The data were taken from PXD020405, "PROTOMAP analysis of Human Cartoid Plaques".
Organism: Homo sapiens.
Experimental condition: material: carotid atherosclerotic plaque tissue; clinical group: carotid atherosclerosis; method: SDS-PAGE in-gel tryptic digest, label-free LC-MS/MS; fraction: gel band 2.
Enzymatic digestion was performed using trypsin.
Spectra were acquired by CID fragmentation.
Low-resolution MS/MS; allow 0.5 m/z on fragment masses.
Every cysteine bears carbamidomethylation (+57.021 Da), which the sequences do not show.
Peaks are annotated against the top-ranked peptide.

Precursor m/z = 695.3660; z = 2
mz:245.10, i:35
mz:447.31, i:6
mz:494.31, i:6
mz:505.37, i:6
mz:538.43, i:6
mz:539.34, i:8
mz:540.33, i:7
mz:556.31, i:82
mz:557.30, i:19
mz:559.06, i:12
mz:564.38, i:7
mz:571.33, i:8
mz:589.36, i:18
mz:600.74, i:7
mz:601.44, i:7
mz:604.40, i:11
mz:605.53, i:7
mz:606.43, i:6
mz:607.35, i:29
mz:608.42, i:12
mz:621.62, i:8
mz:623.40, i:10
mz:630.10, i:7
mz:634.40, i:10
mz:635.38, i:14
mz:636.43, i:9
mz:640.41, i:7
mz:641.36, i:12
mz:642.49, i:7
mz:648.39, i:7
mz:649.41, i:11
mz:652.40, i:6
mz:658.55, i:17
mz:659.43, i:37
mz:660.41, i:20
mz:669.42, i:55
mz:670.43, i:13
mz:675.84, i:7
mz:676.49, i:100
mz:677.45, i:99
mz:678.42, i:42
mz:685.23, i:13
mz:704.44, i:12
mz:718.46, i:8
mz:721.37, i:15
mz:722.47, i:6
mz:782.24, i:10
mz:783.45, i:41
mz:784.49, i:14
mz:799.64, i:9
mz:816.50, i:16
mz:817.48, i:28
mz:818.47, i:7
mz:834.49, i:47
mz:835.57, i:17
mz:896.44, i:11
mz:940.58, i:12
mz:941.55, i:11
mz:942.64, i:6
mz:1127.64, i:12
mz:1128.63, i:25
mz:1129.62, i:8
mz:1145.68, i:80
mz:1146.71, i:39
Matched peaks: 245.10 [y2] | 556.31 [y5] | 669.42 [y6] | 783.45 [y7] | 896.44 [y8] | 494.31 [b5] | 607.35 [b6] | 721.37 [b7] | 834.49 [b8] | 1145.68 [b11] | 538.43 [y5-18] | 539.34 [y5-17] | 589.36 [b6-18] | 704.44 [b7-17] | 816.50 [b8-18] | 817.48 [b8-17] | 1127.64 [b11-18] | 1128.63 [b11-17] | 557.30 [y5 13C] | 608.42 [b6 13C] | 670.43 [y6 13C] | 722.47 [b7 13C] | 784.49 [y7 13C] | 818.47 [b8-17 13C] | 835.57 [b8 13C] | 1129.62 [b11-17 13C] | 1146.71 [b11 13C]
Hits:
1. TSSFALNLPTLPE	fairly high, 90%
Modified residues: none | Monoisotopic mass: 1388.7187 Da | Mass error: -0.9 ppm | Matched intensity: 53% | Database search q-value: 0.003 | Species: Homo sapiens | Precursor neutral mass: 1388.717 Da | Cleavage: one end was not made by the enzyme